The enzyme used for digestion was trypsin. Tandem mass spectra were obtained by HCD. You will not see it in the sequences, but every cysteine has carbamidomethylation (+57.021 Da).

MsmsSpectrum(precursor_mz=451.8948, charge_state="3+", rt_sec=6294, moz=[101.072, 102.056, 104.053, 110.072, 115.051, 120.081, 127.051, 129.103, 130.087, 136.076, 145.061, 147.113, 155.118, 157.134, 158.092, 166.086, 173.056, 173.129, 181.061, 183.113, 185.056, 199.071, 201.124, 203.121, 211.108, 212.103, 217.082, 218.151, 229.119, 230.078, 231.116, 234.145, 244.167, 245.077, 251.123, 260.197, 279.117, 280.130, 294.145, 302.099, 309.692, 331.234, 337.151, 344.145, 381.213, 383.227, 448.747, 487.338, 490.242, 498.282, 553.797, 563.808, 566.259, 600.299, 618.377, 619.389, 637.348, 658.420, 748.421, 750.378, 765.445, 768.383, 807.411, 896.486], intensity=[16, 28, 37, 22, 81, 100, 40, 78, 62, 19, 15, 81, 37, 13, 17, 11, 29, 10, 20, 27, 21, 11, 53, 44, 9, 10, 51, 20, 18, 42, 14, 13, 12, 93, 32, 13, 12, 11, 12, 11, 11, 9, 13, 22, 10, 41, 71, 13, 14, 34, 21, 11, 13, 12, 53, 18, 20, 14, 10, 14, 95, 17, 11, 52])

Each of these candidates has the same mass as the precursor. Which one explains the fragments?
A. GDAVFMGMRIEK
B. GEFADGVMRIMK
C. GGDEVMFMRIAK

Answer: C
How many b and y ions match? 2 for A, 1 for B and 13 for C.

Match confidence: very strong
Explained peaks: 102.056 = E immonium; 104.053 = M immonium; 115.051 = b2; 120.081 = F immonium; 129.103 = y1-H2O; 130.087 = y1-NH3; 145.061 = int. GD-CO; 147.113 = y1; 173.056 = int. GD; 201.124 = y2-NH3; 203.121 = int. VM-CO; 211.108 = int. EV-H2O; 217.082 = int. DE-CO; 218.151 = y2; 229.119 = int. EV; 230.078 = b3; 231.116 = int. VM; 245.077 = int. DE; 251.123 = int. MF-CO; 279.117 = int. MF; 302.099 = int. GDE; 309.692 = y5 2+; 331.234 = y3; 344.145 = int. DEV; 383.227 = y6 2+; 448.747 = y7 2+; 487.338 = y4; 498.282 = y8 2+; 553.797 = y9-H2O 2+; 566.259 = int. MFMR; 618.377 = y5; 748.421 = y6-NH3; 765.445 = y6; 896.486 = y7